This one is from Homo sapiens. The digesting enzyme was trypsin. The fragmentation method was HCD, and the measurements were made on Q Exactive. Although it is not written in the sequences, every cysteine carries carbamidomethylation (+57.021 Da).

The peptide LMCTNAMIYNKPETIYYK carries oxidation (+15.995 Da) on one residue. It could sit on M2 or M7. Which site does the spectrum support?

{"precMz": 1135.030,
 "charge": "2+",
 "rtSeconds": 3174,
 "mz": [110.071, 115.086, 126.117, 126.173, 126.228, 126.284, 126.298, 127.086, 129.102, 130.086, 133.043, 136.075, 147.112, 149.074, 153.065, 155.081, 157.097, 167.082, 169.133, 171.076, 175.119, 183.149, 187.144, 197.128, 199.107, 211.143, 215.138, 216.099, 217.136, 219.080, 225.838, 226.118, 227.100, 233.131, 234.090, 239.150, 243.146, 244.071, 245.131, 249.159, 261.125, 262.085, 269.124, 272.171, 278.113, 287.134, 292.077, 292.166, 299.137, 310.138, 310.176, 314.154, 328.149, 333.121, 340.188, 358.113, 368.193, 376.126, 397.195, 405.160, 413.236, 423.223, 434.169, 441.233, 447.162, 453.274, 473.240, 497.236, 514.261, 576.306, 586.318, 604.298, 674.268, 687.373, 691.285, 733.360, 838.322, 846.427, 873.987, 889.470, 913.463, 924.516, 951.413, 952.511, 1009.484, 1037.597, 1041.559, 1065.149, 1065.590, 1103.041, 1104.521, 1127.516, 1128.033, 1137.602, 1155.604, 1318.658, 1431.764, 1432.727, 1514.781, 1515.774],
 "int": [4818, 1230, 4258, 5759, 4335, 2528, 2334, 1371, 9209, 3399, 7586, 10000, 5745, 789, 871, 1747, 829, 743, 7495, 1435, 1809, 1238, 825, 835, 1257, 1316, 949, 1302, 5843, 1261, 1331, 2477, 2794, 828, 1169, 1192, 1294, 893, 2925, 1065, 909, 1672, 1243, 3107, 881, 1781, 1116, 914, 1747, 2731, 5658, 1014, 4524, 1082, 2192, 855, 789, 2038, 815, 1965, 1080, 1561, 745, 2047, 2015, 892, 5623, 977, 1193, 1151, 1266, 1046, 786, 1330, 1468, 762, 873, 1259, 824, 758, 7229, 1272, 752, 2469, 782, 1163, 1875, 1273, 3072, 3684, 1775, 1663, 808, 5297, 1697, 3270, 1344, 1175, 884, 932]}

LMCTNAM(+15.99)IYNKPETIYYK, with M7 as the site. Localization to M7 is in line with b2 at 245.131, b3 at 405.160 and b6 at 691.285; localization to M2 is not.

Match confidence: 0.99
Interpreted peaks:
147.112,y1 +K
310.176,y2 +Y
473.240,y3 +Y
586.318,y4 +I
687.373,y5 +T
913.463,y7 +PE
1041.559,y8 +K
1155.604,y9 +N
1318.658,y10 +Y
1431.764,y11 +I
245.131,b2 +LM
405.160,b3 +C
691.285,b6 +TNA
838.322,b7 +M(+15.99)
951.413,b8 +I
129.102,y1-H2O
130.086,y1-NH3
292.166,y2-H2O
1137.602,y9-H2O
1514.781,y12-CH4SO
674.268,b6-NH3
217.136,a2
1103.041,precursor-CH4SO^2
269.124,int(TNA-H2O)
287.134,int(TNA)
310.138,int(PET-H2O)
328.149,int(PET)
333.121,int(NAM(+15.99))
376.126,int(CTN)
434.169,int(TNAM(+15.99))
441.233,int(PETI)
447.162,int(CTNA)
604.298,int(PETIY)
133.043,immonium C(cam)
136.075,immonium Y
1515.774,y12-CH4SO isotope